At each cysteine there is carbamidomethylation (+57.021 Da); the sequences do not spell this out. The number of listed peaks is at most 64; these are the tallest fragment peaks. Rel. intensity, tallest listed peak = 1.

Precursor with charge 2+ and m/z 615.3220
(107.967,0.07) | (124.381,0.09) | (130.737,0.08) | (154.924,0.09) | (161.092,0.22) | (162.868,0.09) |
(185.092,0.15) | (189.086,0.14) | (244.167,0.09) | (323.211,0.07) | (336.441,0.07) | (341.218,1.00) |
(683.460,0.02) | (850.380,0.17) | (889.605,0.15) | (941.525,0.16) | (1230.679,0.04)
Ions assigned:
  244.167 y2 +PK
  341.218 y3 +P
  189.086 b2 +TS
  161.092 a2
Shortlist:
  TSTTEVQAAPPK (fairly high, 90%)
Precursor error: -0.4 ppm; Intensity explained: 54%; Bonds covered: 3 of 11; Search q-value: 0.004

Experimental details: Sample source (organism): Drosophila melanogaster. Proteomic analysis of sperm isolated from seminal vesicles of Drosophila melanogaster males to expand the sperm proteome. Sperm came from 7-day-old virgin and mated males, about 300 males pooled per replicate, with two biological replicates per condition planned. Experimental condition: strain: w1118; material: sperm from seminal vesicles; time: 7 days old; medium: cornmeal medium. Proteins were subjected to digestion with trypsin. MS used: Q Exactive.